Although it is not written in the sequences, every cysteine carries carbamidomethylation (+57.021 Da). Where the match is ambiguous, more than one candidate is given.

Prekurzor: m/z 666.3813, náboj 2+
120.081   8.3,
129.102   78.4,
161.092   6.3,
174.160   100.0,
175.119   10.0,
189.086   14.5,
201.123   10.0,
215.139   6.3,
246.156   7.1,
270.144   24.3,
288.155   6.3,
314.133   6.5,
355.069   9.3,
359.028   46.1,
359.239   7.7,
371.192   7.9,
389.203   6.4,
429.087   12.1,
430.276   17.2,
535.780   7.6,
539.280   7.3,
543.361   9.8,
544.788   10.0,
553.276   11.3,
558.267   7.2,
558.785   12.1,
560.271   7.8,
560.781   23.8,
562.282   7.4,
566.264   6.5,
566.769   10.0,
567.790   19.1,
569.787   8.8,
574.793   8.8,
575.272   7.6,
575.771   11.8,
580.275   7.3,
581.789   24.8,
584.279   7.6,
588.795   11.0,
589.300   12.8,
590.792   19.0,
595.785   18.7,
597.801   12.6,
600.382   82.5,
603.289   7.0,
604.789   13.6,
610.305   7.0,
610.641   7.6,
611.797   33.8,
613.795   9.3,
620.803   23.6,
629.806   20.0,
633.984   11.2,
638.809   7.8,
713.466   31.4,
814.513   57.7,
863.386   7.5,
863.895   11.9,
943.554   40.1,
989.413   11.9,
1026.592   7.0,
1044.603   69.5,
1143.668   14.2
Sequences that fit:
* TSVTETIGIAIAR [0.99]
Formula: C57H102N16O20; Calculated monoisotopic mass: 1330.7456 Da; Error: +1.8 ppm; Bonds covered: 11 of 12; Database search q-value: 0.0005; Measured neutral mass: 1330.748 Da; Order taken from the database: T1-S2
Labelled peaks:
y_1+: 175.119
y_2+: 246.156
y_3+: 359.239
y_4+: 430.276
y_5+: 543.361
y_6+: 600.382
y_7+: 713.466
y_8+: 814.513
y_9+: 943.554
y_10+: 1044.603
y_11+: 1143.668
b_2+: 189.086
b_3+: 288.155
b_4+: 389.203
y_10-H2O+: 1026.592
b_3-H2O+: 270.144
b_4-H2O+: 371.192
a_2+: 161.092

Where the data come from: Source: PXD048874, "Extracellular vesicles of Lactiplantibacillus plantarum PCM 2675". The sample: organism: Lactiplantibacillus plantarum; strain: PCM 2675; material: extracellular vesicles; medium: MRS agar. Proteolysis was carried out with trypsin. The peptides were measured on Q Exactive HF.